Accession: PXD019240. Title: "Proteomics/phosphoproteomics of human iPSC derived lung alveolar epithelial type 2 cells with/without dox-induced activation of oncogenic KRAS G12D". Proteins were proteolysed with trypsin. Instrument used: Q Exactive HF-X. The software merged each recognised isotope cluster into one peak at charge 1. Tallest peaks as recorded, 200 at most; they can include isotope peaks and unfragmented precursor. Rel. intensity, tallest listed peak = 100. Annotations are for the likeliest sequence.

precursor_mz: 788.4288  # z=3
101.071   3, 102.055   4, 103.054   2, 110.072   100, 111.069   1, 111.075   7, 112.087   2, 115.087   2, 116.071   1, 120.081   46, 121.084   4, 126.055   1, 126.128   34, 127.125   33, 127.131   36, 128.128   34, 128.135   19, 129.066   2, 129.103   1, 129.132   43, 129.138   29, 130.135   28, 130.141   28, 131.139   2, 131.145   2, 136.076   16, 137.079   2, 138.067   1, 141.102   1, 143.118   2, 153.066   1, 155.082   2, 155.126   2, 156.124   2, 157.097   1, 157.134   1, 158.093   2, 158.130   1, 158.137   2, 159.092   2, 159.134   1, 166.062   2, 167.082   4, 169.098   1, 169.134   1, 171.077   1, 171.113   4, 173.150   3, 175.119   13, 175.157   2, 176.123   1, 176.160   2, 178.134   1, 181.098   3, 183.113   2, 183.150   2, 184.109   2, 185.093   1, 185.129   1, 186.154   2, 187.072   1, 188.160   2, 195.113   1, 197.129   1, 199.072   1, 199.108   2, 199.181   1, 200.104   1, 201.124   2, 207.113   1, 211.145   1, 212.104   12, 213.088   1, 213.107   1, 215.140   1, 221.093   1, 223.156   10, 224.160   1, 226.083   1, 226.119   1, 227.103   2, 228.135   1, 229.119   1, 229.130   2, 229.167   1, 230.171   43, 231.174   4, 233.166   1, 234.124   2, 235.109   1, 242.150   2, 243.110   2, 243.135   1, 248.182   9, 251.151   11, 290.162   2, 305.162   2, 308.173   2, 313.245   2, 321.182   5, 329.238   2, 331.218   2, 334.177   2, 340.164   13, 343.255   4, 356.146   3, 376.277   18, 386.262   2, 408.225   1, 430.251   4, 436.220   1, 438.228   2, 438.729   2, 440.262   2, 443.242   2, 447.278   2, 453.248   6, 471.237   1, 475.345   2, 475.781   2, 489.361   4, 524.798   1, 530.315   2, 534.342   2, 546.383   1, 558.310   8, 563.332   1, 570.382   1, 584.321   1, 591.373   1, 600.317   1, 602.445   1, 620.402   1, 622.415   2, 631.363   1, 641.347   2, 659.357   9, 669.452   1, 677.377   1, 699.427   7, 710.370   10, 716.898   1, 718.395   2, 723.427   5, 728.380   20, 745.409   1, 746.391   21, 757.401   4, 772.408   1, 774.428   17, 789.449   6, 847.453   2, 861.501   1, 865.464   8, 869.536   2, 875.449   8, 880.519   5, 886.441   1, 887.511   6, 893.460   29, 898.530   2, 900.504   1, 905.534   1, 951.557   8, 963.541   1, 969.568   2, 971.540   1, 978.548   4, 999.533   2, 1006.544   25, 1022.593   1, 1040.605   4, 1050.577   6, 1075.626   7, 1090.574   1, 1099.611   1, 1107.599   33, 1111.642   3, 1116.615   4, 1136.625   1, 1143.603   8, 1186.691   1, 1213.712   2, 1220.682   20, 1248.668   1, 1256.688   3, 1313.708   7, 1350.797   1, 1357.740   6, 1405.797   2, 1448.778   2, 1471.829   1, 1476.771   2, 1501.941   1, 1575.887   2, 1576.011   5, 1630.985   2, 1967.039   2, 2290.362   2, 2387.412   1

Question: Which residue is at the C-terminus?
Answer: It is arginine (R).

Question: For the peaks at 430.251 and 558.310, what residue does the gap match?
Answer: The spacing of 128.059 matches glutamine (Q), whose residue mass is 128.059.

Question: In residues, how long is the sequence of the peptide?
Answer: 18 residues long.

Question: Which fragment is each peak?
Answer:
175.119: y1 +R
563.332: y4 +QLF
677.377: y5 +N
774.428: y6 +P
887.511: y7 +L
1050.577: y8 +Y
1107.599: y9 +G
1220.682: y10 +L
1357.740: y11 +H
430.251: b2 +(tmt)-EA
558.310: b3 +Q
659.357: b4 +T
746.391: b5 +S
893.460: b6 +F
1006.544: b7 +L
1143.603: b8 +H
1256.688: b9 +L
1313.708: b10 +G
1476.771: b11 +Y
158.093: y1-NH3
305.162: y2-NH3
757.401: y6-NH3
1090.574: y9-NH3
641.347: b4-H2O
728.380: b5-H2O
875.449: b6-H2O
331.218: a1
530.315: a3
631.363: a4
718.395: a5
865.464: a6
978.548: a7
1448.778: a11
143.118: LG-CO internal
171.113: LG internal
183.150: LP-CO internal
184.109: PN-CO internal
200.104: AQ internal
207.113: SF-CO internal
211.145: LP internal
212.104: PN internal
221.093: GY internal
223.156: LH-CO internal
235.109: SF internal
242.150: QL internal
243.110: NQ internal
251.151: LH internal
308.173: HLG internal
334.177: LGY internal
340.164: PNQ internal
453.248: LPNQ internal
471.237: HLGY internal
600.317: PNQLF internal
101.071: Q immonium
102.055: E immonium
110.072: H immonium
112.087: R-NH3 immonium
120.081: F immonium
136.076: Y immonium
230.171: whole tag
126.128: tag reporter
127.125: tag reporter
127.131: tag reporter
128.128: tag reporter
128.135: tag reporter
129.132: tag reporter
129.138: tag reporter
130.135: tag reporter
130.141: tag reporter
131.139: tag reporter
131.145: tag reporter
111.075: H immonium M+1
121.084: F immonium M+1
137.079: Y immonium M+1
176.123: y1 M+1
213.107: PN internal M+1
224.160: LH-CO internal M+1
231.174: whole tag M+1

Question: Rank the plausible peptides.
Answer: (tmt)-EAQTSFLHLGYLPNQLFR (very high)